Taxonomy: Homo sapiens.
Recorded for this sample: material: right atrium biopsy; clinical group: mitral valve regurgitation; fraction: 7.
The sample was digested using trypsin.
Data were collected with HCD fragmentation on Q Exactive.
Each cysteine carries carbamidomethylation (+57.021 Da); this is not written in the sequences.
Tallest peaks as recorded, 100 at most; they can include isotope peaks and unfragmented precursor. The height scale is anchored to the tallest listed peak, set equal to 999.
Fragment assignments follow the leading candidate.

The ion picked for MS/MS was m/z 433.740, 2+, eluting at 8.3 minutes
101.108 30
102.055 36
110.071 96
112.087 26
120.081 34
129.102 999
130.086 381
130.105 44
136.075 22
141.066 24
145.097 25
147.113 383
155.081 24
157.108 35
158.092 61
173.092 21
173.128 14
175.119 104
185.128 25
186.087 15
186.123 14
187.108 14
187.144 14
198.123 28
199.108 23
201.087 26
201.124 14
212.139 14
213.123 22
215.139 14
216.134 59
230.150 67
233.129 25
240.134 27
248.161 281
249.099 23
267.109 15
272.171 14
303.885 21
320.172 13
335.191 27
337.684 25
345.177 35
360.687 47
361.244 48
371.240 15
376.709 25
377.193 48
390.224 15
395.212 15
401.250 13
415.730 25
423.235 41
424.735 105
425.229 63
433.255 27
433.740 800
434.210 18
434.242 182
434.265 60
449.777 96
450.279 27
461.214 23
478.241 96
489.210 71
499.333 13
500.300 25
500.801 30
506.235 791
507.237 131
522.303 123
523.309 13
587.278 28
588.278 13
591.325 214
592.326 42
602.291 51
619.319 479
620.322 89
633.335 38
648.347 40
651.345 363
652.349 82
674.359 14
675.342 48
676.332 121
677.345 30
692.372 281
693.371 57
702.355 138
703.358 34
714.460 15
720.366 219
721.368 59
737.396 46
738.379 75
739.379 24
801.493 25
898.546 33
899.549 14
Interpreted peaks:
147.11: y1
248.16: y2
361.24: y3
320.17: b2
377.19: b3
506.24: b4
619.32: b5
720.37: b6
360.69: b6(2+)
129.10: y1-18
130.09: y1-17
230.15: y2-18
489.21: b4-17
602.29: b5-17
702.36: b6-18
478.24: a4
591.33: a5
692.37: a6
424.74: prec-18(2+)
425.23: prec-17(2+)
433.74: prec(2+)
187.14: internal LT-28
215.14: internal LT
101.11: immonium K
102.06: immonium E
112.09: immonium R-17
136.08: immonium Y
130.11: y1-18 13C
434.24: prec(2+) 13C
507.24: b4 13C
592.33: a5 13C
620.32: b5 13C
693.37: a6 13C
703.36: b6-18 13C
721.37: b6 13C
Assignment: RYGELTK
How sure: high, 99%
Modifications: none
Monoisotopic mass: 865.4658 Da
Matched intensity: 72%
Bonds covered: 5 of 6
Precursor neutral mass: 865.465 Da
Order not fixed by the main ion series: R1-Y2